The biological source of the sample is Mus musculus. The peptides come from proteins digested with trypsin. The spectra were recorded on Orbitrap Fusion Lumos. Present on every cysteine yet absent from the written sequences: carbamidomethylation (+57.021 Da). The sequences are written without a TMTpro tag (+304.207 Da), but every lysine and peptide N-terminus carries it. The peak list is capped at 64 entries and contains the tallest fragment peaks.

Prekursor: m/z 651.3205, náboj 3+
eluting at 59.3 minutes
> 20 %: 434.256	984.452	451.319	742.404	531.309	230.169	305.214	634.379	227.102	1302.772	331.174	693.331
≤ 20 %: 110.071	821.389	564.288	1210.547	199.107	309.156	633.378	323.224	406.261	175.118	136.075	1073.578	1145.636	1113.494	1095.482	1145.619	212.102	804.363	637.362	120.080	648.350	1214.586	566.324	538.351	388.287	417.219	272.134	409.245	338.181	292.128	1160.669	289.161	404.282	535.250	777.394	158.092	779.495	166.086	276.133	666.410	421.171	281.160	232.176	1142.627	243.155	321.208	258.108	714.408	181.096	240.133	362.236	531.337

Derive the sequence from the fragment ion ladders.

Since the precursor at m/z 651.3205 has charge 3+, its neutral mass is 1950.940 Da.

y ions read from the C-terminal end; the starting point is water plus a proton (19.018):
y1 175.118: +156.100 = R
y2 289.161: +114.043 = N
y3 417.219: +128.058 = Q
y4 564.288: +147.069 = F
y5 693.331: +129.043 = E
y6 821.389: +128.058 = Q
y7 984.452: +163.063 = Y
y8 1113.494: +129.042 = E
y9 1210.547: +97.053 = P
What remains between the final y ion and the whole peptide (MH+)? 741.40 = unidentified residues

b ladder, starting at 1.007 for a proton, read from the N-terminus:
b1 434.256: +433.249 = E with the terminal +304.21
b2 531.309: +97.053 = P
b4 742.404: +211.095 = a gap that may be N + P (this step gives no order)

Putting the steps together: EP[211.095 Da]PEYQEFQNR. This is not a full sequence.

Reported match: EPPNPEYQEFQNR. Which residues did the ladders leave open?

PN accounts for the 211.095 gap (calc. 211.096).
Total: 1950.940 Da calculated, 1950.940 Da from the precursor.

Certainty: 99%
Assigned peaks:
* 175.118 = y1
* 289.161 = y2
* 417.219 = y3
* 564.288 = y4
* 693.331 = y5
* 821.389 = y6
* 984.452 = y7
* 1113.494 = y8
* 1210.547 = y9
* 434.256 = b1
* 531.309 = b2
* 742.404 = b4
* 158.092 = y1-NH3
* 272.134 = y2-NH3
* 804.363 = y6-NH3
* 1095.482 = y8-H2O
* 406.261 = a1
* 714.408 = a4
* 199.107 = PE-CO internal
* 212.102 = PN internal
* 227.102 = PE internal
* 258.108 = QE internal
* 276.133 = FQ internal
* 292.128 = YQ internal
* 309.156 = PPN internal
* 421.171 = EYQ internal
* 535.250 = PPNPE internal
* 120.080 = F immonium
* 136.075 = Y immonium
* 305.214 = intact tag